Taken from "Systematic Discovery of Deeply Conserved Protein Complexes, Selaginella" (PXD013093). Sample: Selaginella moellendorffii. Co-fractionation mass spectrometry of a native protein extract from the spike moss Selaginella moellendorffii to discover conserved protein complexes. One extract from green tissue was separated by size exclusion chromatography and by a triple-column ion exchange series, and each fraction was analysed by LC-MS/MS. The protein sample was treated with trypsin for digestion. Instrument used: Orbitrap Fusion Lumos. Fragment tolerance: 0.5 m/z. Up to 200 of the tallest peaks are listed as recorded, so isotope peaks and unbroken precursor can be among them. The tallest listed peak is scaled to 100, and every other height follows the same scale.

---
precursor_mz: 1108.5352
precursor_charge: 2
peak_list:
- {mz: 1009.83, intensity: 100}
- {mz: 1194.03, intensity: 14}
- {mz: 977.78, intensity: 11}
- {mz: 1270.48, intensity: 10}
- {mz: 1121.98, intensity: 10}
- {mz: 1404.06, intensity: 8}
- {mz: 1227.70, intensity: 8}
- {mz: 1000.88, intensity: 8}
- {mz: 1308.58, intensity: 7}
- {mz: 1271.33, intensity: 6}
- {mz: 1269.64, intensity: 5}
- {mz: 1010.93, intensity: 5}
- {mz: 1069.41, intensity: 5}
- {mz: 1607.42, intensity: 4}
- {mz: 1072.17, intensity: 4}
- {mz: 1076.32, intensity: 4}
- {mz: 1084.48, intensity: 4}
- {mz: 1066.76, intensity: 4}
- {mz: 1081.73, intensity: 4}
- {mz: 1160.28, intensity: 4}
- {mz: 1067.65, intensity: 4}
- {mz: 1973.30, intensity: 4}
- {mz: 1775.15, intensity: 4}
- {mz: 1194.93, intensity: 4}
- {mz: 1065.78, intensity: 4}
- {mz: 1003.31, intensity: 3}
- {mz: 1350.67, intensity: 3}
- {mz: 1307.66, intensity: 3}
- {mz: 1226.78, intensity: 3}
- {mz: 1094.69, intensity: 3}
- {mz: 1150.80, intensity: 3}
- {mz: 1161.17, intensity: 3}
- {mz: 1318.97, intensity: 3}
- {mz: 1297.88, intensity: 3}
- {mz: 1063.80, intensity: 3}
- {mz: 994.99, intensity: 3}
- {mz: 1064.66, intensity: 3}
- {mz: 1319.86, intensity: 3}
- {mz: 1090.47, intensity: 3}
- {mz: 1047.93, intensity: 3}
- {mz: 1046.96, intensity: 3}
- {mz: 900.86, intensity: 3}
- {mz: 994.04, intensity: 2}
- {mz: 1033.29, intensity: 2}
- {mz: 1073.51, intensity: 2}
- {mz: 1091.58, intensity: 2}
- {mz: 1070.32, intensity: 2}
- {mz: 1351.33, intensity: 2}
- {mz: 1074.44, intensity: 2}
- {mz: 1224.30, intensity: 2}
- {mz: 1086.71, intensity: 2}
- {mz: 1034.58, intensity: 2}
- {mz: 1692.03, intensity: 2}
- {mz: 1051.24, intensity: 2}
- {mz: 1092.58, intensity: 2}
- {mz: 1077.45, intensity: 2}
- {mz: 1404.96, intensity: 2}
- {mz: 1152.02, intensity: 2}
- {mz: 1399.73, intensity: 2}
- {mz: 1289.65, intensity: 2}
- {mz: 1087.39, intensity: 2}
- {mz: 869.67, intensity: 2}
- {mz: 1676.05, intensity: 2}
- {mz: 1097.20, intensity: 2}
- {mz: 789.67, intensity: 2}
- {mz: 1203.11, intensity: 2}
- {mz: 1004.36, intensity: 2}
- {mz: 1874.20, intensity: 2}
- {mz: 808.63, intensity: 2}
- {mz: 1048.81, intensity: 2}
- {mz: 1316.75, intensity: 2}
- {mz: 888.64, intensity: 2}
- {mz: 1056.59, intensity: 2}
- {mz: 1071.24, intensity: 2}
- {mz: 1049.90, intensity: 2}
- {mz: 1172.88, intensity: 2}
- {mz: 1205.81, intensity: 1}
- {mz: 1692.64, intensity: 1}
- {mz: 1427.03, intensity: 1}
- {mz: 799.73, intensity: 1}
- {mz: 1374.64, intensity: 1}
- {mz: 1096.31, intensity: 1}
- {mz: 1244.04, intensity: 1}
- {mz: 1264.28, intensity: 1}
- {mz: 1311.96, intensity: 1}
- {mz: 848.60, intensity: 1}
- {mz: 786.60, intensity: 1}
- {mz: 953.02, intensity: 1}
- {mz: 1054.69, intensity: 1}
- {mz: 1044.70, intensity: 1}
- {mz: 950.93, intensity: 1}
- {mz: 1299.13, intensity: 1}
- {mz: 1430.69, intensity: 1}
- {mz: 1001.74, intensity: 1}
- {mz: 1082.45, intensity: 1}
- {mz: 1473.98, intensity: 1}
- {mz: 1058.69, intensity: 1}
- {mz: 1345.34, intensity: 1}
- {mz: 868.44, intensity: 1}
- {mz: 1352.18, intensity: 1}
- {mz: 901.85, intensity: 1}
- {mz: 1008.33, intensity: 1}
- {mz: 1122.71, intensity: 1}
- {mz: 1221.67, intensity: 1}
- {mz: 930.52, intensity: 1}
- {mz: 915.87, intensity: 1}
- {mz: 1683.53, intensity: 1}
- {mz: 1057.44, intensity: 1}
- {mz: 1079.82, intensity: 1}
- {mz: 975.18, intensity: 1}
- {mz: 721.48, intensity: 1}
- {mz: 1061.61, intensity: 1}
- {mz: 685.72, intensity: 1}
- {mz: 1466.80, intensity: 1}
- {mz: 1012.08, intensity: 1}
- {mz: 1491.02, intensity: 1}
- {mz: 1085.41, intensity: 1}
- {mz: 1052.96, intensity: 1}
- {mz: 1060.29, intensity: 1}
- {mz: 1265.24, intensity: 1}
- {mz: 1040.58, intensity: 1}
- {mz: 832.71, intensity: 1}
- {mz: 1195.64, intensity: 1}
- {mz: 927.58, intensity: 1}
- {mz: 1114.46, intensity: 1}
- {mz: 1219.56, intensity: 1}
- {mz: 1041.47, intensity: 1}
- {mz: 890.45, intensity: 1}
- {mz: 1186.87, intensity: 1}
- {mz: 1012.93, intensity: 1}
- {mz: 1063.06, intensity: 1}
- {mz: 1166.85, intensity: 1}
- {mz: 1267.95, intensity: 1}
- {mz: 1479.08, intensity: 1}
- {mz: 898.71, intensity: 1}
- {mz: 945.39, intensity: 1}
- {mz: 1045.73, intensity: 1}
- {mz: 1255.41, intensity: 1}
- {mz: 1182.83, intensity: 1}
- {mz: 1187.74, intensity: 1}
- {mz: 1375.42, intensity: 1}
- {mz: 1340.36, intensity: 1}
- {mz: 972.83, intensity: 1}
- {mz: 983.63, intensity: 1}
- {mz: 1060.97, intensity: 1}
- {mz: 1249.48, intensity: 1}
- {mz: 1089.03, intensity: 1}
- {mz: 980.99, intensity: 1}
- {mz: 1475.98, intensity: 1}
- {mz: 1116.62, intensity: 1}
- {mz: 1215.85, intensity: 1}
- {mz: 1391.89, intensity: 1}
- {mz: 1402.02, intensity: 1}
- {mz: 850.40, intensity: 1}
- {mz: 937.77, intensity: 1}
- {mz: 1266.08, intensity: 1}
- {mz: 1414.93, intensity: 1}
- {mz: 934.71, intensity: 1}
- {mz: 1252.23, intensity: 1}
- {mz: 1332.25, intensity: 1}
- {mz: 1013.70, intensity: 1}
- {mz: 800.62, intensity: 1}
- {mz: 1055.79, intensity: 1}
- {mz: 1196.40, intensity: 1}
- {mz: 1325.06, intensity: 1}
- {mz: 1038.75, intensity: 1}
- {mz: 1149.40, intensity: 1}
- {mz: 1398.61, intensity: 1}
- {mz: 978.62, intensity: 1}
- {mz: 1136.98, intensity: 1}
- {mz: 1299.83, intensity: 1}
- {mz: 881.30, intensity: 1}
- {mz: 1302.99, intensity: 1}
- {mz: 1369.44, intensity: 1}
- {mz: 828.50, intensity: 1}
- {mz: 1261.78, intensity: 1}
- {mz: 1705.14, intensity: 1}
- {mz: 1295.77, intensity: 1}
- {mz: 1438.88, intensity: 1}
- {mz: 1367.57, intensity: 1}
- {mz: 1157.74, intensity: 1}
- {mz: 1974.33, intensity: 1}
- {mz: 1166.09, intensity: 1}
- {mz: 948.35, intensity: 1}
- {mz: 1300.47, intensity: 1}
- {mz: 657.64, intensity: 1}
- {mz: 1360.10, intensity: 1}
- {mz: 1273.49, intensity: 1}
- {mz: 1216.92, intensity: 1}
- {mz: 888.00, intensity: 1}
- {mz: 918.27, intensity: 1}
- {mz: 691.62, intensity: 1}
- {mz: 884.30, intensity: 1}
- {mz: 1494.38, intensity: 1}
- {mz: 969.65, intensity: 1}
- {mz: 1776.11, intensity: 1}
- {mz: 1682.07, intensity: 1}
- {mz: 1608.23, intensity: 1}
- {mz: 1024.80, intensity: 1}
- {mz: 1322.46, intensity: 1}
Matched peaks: y10 = 1150.80; y17^2+ = 1009.83
Call: VVPAM(ox)M(ox)EEFSYTNTLQVPK
Est. probability: 0.98
Also possible: none
Mods: oxidation on M5 and oxidation on M6; Molecular formula: C98H154N22O32S2; Calculated monoisotopic mass: 2215.0541 Da; Matched intensity: 22%; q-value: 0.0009; Source protein: Large ribosomal subunit protein uL5c (SELMODRAFT_6364, D8QYI4); Location: 13-31; Observed mass: 2215.056 Da; Order taken from the database: P3-F9, S10-K19